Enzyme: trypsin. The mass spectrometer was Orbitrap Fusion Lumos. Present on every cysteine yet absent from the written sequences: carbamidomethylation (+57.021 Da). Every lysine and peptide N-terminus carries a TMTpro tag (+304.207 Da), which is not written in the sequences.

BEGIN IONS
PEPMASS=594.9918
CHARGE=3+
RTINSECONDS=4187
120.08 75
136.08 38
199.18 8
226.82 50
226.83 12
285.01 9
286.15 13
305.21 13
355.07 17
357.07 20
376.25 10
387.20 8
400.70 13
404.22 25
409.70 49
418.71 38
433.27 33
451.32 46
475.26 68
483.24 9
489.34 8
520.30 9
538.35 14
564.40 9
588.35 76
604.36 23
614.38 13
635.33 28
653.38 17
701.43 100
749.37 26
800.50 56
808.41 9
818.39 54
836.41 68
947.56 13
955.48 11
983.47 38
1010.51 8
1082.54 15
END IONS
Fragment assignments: y3 +TQR 404.22, y4 +A 475.26, y5 +L 588.35, y6 +L 701.43, y7 +V 800.50, y8 +F 947.56, b1 +Q 433.27, b2 +S 520.30, b3 +D 635.33, b4 +N 749.37, b5 +S 836.41, b6 +F 983.47, b7 +V 1082.54, y2-NH3 286.15, y3-NH3 387.20, b5-H2O 818.39, a5 808.41, a6 955.48, imm. F 120.08, whole tag 305.21
Sequences that fit: {"QSDNSFVLLATQR": "99%"}
Modified residues: only the fixed ones
Chemical formula: C71[13C]7H128N20[15N]2O25
Mass error: -3.4 ppm
Explained intensity: 64%
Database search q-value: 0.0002
Observed mass: 1781.954 Da